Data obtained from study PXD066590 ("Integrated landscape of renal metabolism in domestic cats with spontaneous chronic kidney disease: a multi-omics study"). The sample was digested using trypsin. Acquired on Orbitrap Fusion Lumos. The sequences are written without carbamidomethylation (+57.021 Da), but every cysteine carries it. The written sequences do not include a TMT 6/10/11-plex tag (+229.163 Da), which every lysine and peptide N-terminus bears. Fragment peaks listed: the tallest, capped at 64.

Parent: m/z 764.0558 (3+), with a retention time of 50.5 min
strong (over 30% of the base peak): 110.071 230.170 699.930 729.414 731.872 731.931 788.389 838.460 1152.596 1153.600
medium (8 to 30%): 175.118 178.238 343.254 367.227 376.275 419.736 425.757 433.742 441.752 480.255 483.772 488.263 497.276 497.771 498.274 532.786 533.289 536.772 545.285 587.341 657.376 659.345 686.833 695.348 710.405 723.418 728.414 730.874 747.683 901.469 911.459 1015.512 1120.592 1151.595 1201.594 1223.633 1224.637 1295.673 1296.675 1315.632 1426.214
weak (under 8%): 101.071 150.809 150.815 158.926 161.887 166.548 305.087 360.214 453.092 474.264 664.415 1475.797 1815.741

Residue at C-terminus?
Arginine, R.

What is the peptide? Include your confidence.
1) HTLEQHNWNIEAAVQDR (confident)

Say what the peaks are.
  175.118 y(1) +R
  659.345 y(6)
  788.389 y(7) +E
  901.469 y(8) +I
  1015.512 y(9) +N
  1201.594 y(10) +W
  1315.632 y(11) +N
  367.227 b(1) +H
  710.405 b(4) +TLE
  838.460 b(5) +Q
  419.736 b(5)(2+)
  488.263 b(6)(2+) +H
  545.285 b(7)(2+) +N
  695.348 b(9)(2+) +WN
  536.772 b(7)-NH3(2+)
  686.833 b(9)-NH3(2+)
  101.071 imm(Q)
  110.071 imm(H)
  230.170 tag ion